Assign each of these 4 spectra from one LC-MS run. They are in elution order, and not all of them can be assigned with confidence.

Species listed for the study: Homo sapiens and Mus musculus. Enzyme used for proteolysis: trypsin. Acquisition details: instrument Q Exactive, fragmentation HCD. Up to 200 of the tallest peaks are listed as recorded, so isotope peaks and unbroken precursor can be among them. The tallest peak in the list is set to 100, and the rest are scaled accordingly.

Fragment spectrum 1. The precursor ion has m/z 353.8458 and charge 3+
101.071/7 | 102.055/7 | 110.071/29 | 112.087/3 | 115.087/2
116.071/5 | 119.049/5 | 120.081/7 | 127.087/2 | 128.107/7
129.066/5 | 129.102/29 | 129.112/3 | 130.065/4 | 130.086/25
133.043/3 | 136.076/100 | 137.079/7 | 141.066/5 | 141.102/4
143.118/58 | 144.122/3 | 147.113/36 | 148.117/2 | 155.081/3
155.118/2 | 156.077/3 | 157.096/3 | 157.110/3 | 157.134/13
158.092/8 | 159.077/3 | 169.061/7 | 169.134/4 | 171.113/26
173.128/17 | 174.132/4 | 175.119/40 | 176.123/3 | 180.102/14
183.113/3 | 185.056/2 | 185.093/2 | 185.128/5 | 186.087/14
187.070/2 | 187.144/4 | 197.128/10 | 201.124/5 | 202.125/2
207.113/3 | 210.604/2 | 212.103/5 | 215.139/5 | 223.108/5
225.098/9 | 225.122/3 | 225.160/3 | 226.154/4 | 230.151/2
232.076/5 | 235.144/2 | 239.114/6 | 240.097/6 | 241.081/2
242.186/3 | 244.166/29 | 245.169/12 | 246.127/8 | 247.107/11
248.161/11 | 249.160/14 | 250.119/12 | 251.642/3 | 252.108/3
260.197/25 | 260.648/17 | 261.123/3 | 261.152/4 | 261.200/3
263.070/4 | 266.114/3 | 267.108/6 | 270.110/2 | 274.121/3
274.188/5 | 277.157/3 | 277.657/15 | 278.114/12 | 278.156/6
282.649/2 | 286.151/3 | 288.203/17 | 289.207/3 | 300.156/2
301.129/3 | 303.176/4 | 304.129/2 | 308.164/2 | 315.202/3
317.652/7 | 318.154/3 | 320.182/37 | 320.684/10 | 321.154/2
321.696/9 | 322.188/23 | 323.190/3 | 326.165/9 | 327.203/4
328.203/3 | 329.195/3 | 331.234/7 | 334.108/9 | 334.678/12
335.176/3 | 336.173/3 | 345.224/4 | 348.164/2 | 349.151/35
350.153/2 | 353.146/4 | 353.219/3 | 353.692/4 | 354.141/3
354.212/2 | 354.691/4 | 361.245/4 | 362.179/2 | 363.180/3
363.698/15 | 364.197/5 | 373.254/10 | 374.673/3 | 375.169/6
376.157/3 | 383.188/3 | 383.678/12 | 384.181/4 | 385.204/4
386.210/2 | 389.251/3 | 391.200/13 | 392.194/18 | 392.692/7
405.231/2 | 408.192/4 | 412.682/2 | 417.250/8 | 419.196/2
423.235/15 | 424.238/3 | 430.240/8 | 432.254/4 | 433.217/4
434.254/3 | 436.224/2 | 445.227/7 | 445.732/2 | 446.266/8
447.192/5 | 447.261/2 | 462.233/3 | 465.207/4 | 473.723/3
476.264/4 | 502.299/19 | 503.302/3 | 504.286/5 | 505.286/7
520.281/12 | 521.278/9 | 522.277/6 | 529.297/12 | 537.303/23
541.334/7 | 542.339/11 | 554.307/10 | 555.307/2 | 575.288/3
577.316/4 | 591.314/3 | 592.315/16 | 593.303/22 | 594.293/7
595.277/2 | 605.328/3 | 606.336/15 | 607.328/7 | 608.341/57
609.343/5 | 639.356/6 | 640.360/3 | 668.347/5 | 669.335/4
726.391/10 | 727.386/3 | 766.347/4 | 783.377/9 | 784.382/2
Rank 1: LYN(deam)NHEIR (prob. 95%)
Share of listed intensity explained: 23%; Bond coverage: 7 of 7
Explained peaks: E immonium = 102.055; H immonium = 110.071; R-17 immonium = 112.087; Y immonium = 136.076; Y immonium M+1 = 137.079; y1-18 = 157.110; y1-17 = 158.092; y1 = 175.119; y1 M+1 = 176.123; a2 = 249.160; b2 = 277.157; y4(2+) = 277.657; y4(2+) M+1 = 278.156; y2 = 288.203; y2 M+1 = 289.207; y5-17(2+) = 326.165; y5(2+) = 334.678; y6-18(2+) = 383.188; y6-17(2+) = 383.678; y6-17(2+) M+1 = 384.181; y6(2+) = 392.194; y6(2+) M+1 = 392.692; y3 = 417.250; y7-17(2+) = 465.207; y7(2+) = 473.723; y4 = 554.307; y4 M+1 = 555.307; y5 = 668.347; y6-17 = 766.347; y6 = 783.377; y6 M+1 = 784.382

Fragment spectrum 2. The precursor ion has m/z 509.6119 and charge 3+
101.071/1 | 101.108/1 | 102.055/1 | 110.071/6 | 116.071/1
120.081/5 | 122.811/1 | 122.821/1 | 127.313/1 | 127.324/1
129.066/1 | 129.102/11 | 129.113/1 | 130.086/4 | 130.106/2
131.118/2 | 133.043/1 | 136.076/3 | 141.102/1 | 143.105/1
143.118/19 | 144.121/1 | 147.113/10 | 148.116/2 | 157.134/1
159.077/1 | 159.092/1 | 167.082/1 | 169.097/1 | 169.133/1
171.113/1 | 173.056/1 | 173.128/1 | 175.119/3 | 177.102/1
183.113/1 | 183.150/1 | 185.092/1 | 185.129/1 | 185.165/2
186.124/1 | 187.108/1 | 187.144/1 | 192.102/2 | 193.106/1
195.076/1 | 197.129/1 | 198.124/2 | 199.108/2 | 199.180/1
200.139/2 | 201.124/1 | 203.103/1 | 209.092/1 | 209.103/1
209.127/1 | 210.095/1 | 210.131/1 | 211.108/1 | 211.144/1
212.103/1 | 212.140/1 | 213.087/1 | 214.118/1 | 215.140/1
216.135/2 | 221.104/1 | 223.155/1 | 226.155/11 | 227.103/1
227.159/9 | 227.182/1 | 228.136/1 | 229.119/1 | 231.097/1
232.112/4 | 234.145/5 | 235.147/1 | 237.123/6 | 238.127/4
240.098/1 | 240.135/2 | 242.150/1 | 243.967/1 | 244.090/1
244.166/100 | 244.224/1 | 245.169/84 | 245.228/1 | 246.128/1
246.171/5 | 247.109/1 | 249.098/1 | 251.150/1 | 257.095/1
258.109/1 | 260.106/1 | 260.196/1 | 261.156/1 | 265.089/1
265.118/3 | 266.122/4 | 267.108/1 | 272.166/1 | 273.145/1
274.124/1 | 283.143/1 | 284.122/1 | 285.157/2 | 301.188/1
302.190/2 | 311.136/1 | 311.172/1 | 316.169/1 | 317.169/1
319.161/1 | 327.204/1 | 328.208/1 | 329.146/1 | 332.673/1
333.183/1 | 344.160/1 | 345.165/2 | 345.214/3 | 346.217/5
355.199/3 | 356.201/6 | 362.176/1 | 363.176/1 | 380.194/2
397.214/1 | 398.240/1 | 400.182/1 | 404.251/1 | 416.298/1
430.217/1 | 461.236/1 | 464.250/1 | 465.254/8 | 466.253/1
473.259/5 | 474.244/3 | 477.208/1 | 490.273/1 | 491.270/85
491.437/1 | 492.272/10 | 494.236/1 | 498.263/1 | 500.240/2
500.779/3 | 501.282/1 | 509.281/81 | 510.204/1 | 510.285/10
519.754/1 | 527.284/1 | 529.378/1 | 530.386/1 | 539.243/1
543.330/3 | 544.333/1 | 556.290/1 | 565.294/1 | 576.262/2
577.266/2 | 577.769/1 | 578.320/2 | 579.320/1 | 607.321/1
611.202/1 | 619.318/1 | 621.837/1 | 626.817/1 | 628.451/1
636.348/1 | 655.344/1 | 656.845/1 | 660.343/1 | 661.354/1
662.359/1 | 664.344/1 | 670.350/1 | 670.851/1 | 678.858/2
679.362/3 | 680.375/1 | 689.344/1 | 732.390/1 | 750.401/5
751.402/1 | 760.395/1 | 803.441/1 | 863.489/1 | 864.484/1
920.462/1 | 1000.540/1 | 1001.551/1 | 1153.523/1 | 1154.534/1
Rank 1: (cam)-LNLEHIATSSAVSK (prob. 75%)
Explained peaks: K immonium = 101.108; E immonium = 102.055; H immonium = 110.071; y1-18 = 129.102; y1-17 = 130.086; y1-18 M+1 = 130.106; a1 = 143.118; a1 M+1 = 144.121; y1 = 147.113; y1 M+1 = 148.116; b1 = 171.113; y2-18 = 216.135; y2 = 234.145; y2 M+1 = 235.147; b2 = 285.157; b5(2+) = 332.673; b3 = 398.240; y4 = 404.251; y10(2+) = 500.779; y10(2+) M+1 = 501.282; b4 = 527.284; y11-18(2+) = 556.290; y11(2+) = 565.294; y6 = 578.320; y6 M+1 = 579.320; y12(2+) = 621.837; a5 = 636.348; y7-18 = 661.354; y7-18 M+1 = 662.359; b5 = 664.344; y13-17(2+) = 670.350; y13-17(2+) M+1 = 670.851; y13(2+) = 678.858; y7 = 679.362; y8-18 = 732.390; y8 = 750.401; y8 M+1 = 751.402; b6-17 = 760.395; y9 = 863.489; y9 M+1 = 864.484; y10 = 1000.540; y10 M+1 = 1001.551

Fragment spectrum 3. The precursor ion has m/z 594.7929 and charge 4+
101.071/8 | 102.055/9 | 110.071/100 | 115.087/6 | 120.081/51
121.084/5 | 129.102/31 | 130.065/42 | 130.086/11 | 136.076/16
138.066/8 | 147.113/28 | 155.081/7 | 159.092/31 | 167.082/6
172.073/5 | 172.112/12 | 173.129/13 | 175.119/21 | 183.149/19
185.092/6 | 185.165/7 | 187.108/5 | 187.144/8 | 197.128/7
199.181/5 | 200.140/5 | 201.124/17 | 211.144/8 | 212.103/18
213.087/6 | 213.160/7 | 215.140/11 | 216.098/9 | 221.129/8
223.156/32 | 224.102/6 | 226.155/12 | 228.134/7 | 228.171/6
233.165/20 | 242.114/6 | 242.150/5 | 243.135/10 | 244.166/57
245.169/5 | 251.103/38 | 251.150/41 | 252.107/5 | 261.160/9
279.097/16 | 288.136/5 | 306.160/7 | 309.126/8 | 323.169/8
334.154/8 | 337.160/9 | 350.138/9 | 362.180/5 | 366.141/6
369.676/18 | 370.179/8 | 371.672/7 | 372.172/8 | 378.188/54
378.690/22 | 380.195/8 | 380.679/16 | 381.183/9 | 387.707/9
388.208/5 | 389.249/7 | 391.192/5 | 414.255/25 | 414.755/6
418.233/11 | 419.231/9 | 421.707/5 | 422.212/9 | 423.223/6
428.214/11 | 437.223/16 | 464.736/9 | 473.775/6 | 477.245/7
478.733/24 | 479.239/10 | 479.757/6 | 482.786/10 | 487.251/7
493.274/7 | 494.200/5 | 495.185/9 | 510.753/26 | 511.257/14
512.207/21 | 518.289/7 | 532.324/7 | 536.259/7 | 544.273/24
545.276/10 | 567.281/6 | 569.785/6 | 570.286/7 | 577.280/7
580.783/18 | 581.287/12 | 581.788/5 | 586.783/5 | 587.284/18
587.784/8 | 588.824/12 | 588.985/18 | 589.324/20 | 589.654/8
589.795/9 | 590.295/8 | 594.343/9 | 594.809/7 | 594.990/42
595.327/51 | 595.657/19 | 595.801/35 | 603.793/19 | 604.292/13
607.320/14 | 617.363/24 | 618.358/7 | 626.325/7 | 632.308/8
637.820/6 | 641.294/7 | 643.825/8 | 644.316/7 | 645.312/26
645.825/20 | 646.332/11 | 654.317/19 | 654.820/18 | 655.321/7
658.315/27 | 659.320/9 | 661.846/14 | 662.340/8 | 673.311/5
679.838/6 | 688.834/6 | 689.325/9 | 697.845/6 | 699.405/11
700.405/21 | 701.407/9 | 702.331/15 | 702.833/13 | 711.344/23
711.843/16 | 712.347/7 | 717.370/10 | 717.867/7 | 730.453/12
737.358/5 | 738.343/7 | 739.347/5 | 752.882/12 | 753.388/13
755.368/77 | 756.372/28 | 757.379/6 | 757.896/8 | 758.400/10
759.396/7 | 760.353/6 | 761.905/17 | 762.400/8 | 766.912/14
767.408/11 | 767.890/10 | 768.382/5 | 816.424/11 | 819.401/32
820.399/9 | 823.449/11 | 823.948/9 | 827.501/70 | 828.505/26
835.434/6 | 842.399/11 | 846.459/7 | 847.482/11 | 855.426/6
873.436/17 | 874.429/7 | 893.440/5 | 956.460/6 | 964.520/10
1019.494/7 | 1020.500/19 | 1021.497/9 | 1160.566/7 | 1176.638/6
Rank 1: GGGHINHSIFWTNLSPNGGGEPK (prob. 99%)
Share of listed intensity explained: 47%; Bond coverage: 18 of 22; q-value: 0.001
Explained peaks: E immonium = 102.055; H immonium = 110.071; F immonium = 120.081; F immonium M+1 = 121.084; y1-18 = 129.102; y1-17 = 130.086; y1 = 147.113; W immonium = 159.092; internal SP-18 = 167.082; b3 = 172.073; internal SI-28 = 173.129; internal SP = 185.092; y3(2+) = 187.108; internal IN-28 = 200.140; internal SI = 201.124; internal PN = 212.103; internal TN = 216.098; internal HI-28 = 223.156; y2-18 = 226.155; internal IN = 228.134; internal IF-28 = 233.165; y2 = 244.166; y2 M+1 = 245.169; internal HI = 251.150; internal NH = 252.107; internal IF = 261.160; internal WT = 288.136; internal FW-28 = 306.160; internal FW = 334.154; b7(2+) = 337.160; y8-17(2+) = 369.676; y8-17(2+) M+1 = 370.179; b8-18(2+) = 371.672; y8(2+) = 378.188; y8(2+) M+1 = 378.690; b8(2+) = 380.679; b8(2+) M+1 = 381.183; y9(2+) = 421.707; b5 = 422.212; b9-18(2+) = 428.214; b9(2+) = 437.223; y5 = 487.251; b10(2+) = 510.753; b10(2+) M+1 = 511.257; internal PNGGGE = 512.207; b6 = 536.259; y6 = 544.273; y6 M+1 = 545.276; y12-17(2+) = 577.280; b11(2+) = 603.793; b11(2+) M+1 = 604.292; y7-17 = 641.294; b12-18(2+) = 645.312; b12(2+) = 654.317; b12(2+) M+1 = 654.820; b12(2+) M+2 = 655.321; y7 = 658.315; y7 M+1 = 659.320; b7 = 673.311; b13-18(2+) = 702.331; b13-18(2+) M+1 = 702.833; b13(2+) = 711.344; b13(2+) M+1 = 711.843; b13(2+) M+2 = 712.347; y8-18 = 737.358; y8-17 = 738.343; y8-17 M+1 = 739.347; y8 = 755.368; y8 M+1 = 756.372; y8 M+2 = 757.379; b8 = 760.353; y9 = 842.399; b9-18 = 855.426; b9 = 873.436; b10 = 1020.500; b10 M+1 = 1021.497

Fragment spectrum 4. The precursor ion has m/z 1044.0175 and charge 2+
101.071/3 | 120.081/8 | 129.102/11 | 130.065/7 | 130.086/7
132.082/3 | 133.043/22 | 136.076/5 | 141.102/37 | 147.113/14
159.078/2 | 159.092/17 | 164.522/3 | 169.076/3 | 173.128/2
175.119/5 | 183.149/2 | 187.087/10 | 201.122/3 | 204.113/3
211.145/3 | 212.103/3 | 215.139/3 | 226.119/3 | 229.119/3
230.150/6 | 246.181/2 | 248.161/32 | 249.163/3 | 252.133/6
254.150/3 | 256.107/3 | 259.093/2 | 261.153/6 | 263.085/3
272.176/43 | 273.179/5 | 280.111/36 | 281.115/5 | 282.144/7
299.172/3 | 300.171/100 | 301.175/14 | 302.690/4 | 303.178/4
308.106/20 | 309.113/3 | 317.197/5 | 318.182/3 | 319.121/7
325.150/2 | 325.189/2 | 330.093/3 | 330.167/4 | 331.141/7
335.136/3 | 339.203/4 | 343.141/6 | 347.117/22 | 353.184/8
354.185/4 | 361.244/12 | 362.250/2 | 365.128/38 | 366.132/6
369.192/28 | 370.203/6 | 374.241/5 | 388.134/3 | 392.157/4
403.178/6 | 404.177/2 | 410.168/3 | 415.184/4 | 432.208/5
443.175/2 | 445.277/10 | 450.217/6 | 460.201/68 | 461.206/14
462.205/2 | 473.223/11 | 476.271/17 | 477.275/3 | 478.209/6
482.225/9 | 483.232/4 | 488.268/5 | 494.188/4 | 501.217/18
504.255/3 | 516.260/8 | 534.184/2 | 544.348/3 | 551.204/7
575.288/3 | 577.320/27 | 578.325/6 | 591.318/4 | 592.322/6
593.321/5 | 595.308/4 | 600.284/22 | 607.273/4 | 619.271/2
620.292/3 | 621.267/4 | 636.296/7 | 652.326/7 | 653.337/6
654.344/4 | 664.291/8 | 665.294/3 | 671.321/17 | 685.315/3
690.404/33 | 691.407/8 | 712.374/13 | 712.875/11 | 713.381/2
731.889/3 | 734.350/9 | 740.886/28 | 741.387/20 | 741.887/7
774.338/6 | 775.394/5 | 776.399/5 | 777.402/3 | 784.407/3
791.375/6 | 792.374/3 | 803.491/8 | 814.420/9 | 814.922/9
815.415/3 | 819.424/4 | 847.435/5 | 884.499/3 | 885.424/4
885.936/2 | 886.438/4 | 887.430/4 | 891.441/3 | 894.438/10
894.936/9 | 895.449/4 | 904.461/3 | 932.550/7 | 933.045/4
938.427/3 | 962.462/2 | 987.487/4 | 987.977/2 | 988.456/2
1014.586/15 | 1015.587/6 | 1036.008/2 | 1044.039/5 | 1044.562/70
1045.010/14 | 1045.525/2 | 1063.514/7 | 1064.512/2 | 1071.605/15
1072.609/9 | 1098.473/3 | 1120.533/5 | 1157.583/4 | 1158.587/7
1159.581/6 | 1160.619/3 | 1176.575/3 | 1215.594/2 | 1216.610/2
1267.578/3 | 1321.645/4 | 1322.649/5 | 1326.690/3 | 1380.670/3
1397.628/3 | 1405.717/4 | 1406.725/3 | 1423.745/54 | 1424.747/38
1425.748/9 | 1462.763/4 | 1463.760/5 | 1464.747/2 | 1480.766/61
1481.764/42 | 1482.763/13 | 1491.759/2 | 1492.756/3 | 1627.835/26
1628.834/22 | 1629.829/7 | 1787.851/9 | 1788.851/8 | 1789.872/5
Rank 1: IWC(cam)FGPD(-h2o)GTGPNILTDITK (prob. 70%); IWC(cam)FGPDGT(-h2o)GPNILTDITK (prob. 20%)
The doubt is over which residue is modified.
Explained peaks (best match): F immonium = 120.081; y1-18 = 129.102; y1-17 = 130.086; C(cam) immonium = 133.043; y1 = 147.113; internal GT = 159.078; W immonium = 159.092; internal DI-28 = 201.122; internal PN = 212.103; internal LT = 215.139; internal DI = 229.119; y2-18 = 230.150; y2 = 248.161; y2 M+1 = 249.163; a2 = 272.176; a2 M+1 = 273.179; internal C(cam)F-28 = 280.111; internal C(cam)F-28 M+1 = 281.115; b2 = 300.171; b2 M+1 = 301.175; internal C(cam)F = 308.106; internal C(cam)F M+1 = 309.113; internal WC(cam)-28 = 319.121; internal PNI = 325.189; internal LTD = 330.167; internal WC(cam) = 347.117; y3 = 361.244; y3 M+1 = 362.250; internal C(cam)FG = 365.128; internal C(cam)FG M+1 = 366.132; internal PD(-h2o)GTG = 410.168; a3 = 432.208; b3 = 460.201; b3 M+1 = 461.206; b3 M+2 = 462.205; y4 = 476.271; y4 M+1 = 477.275; internal WC(cam)F = 494.188; internal WC(cam)FG = 551.204; y5 = 577.320; y5 M+1 = 578.325; b4 = 607.273; a5 = 636.296; internal PNILTD = 654.344; b5 = 664.291; b5 M+1 = 665.294; y6 = 690.404; y6 M+1 = 691.407; y14(2+) = 712.374; y14(2+) M+1 = 712.875; y14(2+) M+2 = 713.381; y15(2+) = 740.886; y15(2+) M+1 = 741.387; y15(2+) M+2 = 741.887; y7 = 803.491; y16(2+) = 814.420; y16(2+) M+1 = 814.922; y17-18(2+) = 885.424; y17(2+) = 894.438; y17(2+) M+1 = 894.936; y9 = 1014.586; y9 M+1 = 1015.587; y10 = 1071.605; y10 M+1 = 1072.609; y13 = 1326.690; b13 = 1397.628; y14 = 1423.745; y14 M+1 = 1424.747; y14 M+2 = 1425.748; y15-18 = 1462.763; y15-18 M+1 = 1463.760; y15 = 1480.766; y15 M+1 = 1481.764; y15 M+2 = 1482.763; y16 = 1627.835; y16 M+1 = 1628.834; y16 M+2 = 1629.829; y17 = 1787.851; y17 M+1 = 1788.851